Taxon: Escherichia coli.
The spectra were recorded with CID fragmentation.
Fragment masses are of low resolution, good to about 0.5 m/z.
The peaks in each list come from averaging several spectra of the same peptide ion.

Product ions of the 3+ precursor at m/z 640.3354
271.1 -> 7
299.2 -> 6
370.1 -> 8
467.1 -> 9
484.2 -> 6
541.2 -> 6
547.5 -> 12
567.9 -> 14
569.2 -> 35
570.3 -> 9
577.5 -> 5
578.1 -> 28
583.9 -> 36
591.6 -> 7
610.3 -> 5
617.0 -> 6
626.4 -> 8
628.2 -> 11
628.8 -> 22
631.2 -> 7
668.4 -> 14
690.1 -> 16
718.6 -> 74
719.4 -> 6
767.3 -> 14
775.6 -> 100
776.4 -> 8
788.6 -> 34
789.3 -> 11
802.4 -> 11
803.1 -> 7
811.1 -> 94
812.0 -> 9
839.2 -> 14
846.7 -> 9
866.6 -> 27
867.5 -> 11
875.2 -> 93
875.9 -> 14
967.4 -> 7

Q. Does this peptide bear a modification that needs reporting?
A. Yes. To be listed: carbamidomethylation on C17.

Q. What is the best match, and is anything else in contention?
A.
1. AVGAANGSNPISIVVPC(cam)HR 0.99

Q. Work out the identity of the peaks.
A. 775.6 = y(14) 2+ | 811.1 = y(15) 2+ | 875.2 = y(17) 2+ | 718.6 = y(13) 2+ | 583.9 = y(17) 3+ | 569.2 = y(4) | 690.1 = y(12) 2+ | 567.9 = b(13)-H2O 2+ | 839.2 = b(10) | 767.3 = y(6) | 668.4 = y(5) | 628.2 = b(8) | 846.7 = y(16) 2+ | 467.1 = b(6)-NH3 | 570.3 = y(4) isotope | 626.4 = b(14) 2+ | 370.1 = b(5) | 967.4 = y(8) | 484.2 = b(6) | 541.2 = b(7) | 299.2 = b(4) | 610.3 = b(8)-H2O

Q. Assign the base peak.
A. The ion y(14) 2+ gives the peak at m/z 775.6; it corresponds to the last 14 residues (NGSNPISIVVPCHR), charge 2+.